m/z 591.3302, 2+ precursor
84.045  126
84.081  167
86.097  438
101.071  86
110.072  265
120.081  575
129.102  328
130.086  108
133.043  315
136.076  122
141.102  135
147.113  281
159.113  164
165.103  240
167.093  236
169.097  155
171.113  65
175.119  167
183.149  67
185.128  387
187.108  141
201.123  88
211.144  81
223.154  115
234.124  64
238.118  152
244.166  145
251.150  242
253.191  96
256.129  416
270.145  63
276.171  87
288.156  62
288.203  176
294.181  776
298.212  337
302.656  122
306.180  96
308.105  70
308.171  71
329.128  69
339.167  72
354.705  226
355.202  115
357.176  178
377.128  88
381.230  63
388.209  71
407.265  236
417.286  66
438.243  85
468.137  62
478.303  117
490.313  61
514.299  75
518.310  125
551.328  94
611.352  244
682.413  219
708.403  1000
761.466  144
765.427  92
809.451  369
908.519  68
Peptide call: VSSVTPPPELR (secure)
Chemical formula: C52H88N14O17; Monoisotopic mass: 1180.6452 Da; Precursor error: +0.6 ppm; Bond coverage: 8 of 10; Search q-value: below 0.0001; Protein match: Dystrophins A:C:F:G:H (EmuJ_000067800, A0A087VXD5); Protein's organism: Echinococcus multilocularis; Measured neutral mass: 1180.646 Da; Stretches of unproven order: V1-S2, P8-E9
Labelled peaks:
m/z 84.045: imm(E-H2O)
m/z 86.097: imm(L/I)
m/z 159.113: a2
m/z 169.097: b2-H2O
m/z 175.119: y1
m/z 187.108: b2
m/z 256.129: b3-H2O
m/z 270.145: int SVT-H2O
m/z 288.156: int SVT
m/z 288.203: y2
m/z 306.180: y5^2
m/z 354.705: y6^2
m/z 355.202: b4-H2O
m/z 514.299: y4
m/z 611.352: y5
m/z 708.403: y6
m/z 809.451: y7
m/z 908.519: y8

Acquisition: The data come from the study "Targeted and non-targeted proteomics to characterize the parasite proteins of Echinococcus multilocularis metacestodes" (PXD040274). The sample material stems from Echinococcus multilocularis. Sample details: material: metacestode vesicle tissue; method: nanoLC C18, Q Exactive, data-dependent label-free. Digestion enzyme: trypsin. Spectra were acquired by HCD fragmentation.